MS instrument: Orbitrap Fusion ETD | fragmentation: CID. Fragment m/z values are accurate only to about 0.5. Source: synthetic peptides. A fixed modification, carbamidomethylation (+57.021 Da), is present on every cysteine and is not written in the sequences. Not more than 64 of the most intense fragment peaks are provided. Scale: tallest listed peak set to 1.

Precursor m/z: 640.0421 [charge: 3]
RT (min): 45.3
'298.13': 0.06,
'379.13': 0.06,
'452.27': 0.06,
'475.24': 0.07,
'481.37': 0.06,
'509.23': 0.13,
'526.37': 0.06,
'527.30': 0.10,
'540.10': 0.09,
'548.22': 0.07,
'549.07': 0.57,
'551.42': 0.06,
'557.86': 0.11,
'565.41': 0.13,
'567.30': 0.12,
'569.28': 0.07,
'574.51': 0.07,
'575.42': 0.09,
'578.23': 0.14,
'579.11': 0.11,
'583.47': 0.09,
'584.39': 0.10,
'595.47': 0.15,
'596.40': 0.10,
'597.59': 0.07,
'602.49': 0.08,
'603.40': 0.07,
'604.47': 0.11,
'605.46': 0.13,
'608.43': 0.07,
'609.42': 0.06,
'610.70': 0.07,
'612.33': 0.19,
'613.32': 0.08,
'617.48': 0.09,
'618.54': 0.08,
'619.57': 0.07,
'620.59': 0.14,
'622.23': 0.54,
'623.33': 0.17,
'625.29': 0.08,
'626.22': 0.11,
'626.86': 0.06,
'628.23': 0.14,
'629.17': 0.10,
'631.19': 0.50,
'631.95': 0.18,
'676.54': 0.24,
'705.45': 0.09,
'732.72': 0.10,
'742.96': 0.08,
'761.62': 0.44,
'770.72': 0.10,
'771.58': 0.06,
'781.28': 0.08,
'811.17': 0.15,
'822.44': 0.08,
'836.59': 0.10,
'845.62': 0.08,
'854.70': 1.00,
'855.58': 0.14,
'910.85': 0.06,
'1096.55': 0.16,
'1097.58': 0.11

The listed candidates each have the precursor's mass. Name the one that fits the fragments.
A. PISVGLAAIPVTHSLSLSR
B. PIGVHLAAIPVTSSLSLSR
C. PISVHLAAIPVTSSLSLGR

PISVGLAAIPVTHSLSLSR, candidate A.

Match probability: 99%
Identified fragments: 854.70 (y17²⁺) | 549.07 (y10²⁺) | 761.62 (y15²⁺) | 676.54 (y13²⁺) | 1096.55 (y10) | 811.17 (y16²⁺) | 605.46 (y11²⁺) | 567.30 (b6) | 1097.58 (y10 M+1) | 575.42 (y5) | 822.44 (b9) | 298.13 (b3) | 551.42 (b12-H2O²⁺)